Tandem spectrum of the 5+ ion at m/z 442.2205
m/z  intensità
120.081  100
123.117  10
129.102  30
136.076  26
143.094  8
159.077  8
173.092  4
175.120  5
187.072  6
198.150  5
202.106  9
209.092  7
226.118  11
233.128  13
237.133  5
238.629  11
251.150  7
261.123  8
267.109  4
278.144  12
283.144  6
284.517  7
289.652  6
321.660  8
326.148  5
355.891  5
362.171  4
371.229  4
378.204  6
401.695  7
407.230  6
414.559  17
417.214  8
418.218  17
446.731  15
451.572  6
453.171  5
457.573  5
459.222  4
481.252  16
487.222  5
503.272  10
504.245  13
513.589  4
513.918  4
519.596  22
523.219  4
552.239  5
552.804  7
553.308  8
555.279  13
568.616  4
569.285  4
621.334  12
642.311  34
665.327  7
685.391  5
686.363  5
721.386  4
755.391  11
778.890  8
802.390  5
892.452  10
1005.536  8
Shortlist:
- DKPYFDAEHVIHISHGWR (99%)
Error: -2.1 ppm; Share of listed intensity explained: 71%; Protein match: Glycerol-1-phosphate phosphohydrolase 1 (GPP1, P41277); Position in protein: 40-57; Order taken from the database: D1-Y4, G16-W17
Fragment matches: 120.081 = imm(F); 642.311 = y5; 136.076 = imm(Y); 519.596 = y13+++; 414.559 = y10+++; 418.218 = y3; 481.252 = y12+++; 446.731 = y7++; 233.128 = internal PY-CO; 555.279 = y4; 504.245 = b4; 621.334 = y10++; 278.144 = y4++; 755.391 = y6; 226.118 = b2-H2O; 892.452 = y7; 503.272 = y8++; 1005.536 = y8; 261.123 = internal PY; 321.660 = y5++; 159.077 = internal DA-CO; 553.308 = y9++ iso1; 778.890 = y13++; 552.804 = y9++; 251.150 = internal IH; 378.204 = y6++; 187.072 = internal DA; 453.171 = internal DAEH; 175.120 = y1; 457.573 = y11+++; 237.133 = internal HV; 552.239 = b9++; 487.222 = b4-NH3; 568.616 = y14+++; 523.219 = internal PYFD; 267.109 = internal EH

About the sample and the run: The study's record names Escherichia coli and Saccharomyces cerevisiae. Recorded for this sample: material: recombinant Trx-Pol32 RBM (aa 248-264) fusion protein expressed in E. coli; treatment: in vitro kinase reaction with TAP-tagged Cdc7. Digestion protease: trypsin. Data were collected with HCD fragmentation on Orbitrap Exploris 480.